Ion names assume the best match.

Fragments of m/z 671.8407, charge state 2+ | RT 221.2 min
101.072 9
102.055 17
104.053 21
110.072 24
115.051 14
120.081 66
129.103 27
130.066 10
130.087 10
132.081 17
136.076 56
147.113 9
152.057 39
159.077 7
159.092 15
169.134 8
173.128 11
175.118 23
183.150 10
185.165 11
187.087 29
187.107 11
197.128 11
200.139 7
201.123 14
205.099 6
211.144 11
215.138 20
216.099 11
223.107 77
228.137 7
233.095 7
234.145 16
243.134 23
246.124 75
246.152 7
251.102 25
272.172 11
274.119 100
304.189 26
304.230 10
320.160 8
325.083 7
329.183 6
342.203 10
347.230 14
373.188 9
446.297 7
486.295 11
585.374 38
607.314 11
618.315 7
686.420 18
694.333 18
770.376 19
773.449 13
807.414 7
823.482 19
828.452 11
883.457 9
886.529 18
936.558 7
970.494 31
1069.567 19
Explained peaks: y1 +K = 147.113, y2 +S = 234.145, y3 +L = 347.230, y4 +V = 446.297, y5 +C[Carboxymethyl] = 607.314, y6 +Y = 770.376, y7 +L = 883.457, y8 +S = 970.494, y9 +V = 1069.567, b2 +SW = 274.119, b3 +V = 373.188, y1-H2O = 129.103, y1-NH3 = 130.087, a2 = 246.124, Y immonium = 136.076, W immonium = 159.092
Proposed sequence: SWVSLYC[Carboxymethyl]VLSK
Probability correct: 0.99
Runners-up: none
Modified residues: carboxymethylation on C7; Formula: C62H95N13O18S; Calculated mass: 1341.6639 Da; Error: +2.2 ppm; Matched intensity: 35%; Bond coverage: 9 of 10; Order taken from the database: S1-W2

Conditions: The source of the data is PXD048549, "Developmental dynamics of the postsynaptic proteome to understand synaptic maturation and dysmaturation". The study covers Callithrix jacchus and Mus musculus. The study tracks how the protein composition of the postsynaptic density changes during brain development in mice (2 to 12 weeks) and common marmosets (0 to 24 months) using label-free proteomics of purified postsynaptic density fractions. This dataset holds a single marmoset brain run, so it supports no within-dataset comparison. The protease used was trypsin. For these measurements the instrument was Q Exactive HF-X and fragmentation was done by HCD.